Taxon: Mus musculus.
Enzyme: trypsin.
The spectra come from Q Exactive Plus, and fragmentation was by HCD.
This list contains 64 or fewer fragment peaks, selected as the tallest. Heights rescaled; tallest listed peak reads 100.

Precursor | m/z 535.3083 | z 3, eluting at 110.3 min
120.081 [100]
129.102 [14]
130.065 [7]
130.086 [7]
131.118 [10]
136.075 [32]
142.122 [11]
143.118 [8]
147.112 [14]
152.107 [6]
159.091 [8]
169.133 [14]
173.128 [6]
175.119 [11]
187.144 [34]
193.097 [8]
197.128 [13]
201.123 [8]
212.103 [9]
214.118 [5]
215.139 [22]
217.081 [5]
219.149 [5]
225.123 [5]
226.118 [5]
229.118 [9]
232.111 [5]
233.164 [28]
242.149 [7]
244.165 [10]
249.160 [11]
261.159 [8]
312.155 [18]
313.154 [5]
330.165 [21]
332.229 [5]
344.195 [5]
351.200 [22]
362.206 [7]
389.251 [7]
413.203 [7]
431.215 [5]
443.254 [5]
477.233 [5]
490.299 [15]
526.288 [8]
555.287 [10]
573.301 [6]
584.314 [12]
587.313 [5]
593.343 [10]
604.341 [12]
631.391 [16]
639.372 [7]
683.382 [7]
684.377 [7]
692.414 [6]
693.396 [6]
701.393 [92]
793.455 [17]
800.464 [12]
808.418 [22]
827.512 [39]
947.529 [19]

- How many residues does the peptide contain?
  The peptide is 14 residues long.

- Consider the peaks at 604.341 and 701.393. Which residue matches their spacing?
  The gap is 97.052, which matches proline (P), residue mass 97.053.

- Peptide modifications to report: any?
  Yes. What should be reported: carbamidomethylation on K13.

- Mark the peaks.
  147.112 [y1]; 332.229 [y2]; 389.251 [y3]; 490.299 [y4]; 604.341 [y5]; 701.393 [y6]; 351.200 [y6^2]; 800.464 [y7]; 947.529 [y8]; 215.139 [b2]; 443.254 [b4]; 129.102 [y1-H2O]; 130.086 [y1-NH3]; 587.313 [y5-NH3]; 683.382 [y6-H2O]; 197.128 [b2-H2O]; 526.288 [b5-H2O]; 639.372 [b6-H2O]; 187.144 [a2]; 201.123 [internal LD-CO]; 212.103 [internal PN]; 217.081 [internal DT]; 229.118 [internal LD]; 233.164 [internal IF-CO]; 261.159 [internal IF]; 312.155 [internal TLD-H2O]; 330.165 [internal TLD]; 344.195 [internal FVP]; 362.206 [internal TIF]; 431.215 [internal TLDT]; 477.233 [internal DTIF]; 555.287 [internal PNTGK[Carbamidomethyl]]; 120.081 [immonium F]

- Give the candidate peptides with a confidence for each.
  #1 LTLDTIFVPNTGK[Carbamidomethyl]K [0.90]

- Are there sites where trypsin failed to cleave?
  It has none.

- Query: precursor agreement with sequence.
  Computed m/z 535.3066, giving +3.1 ppm error.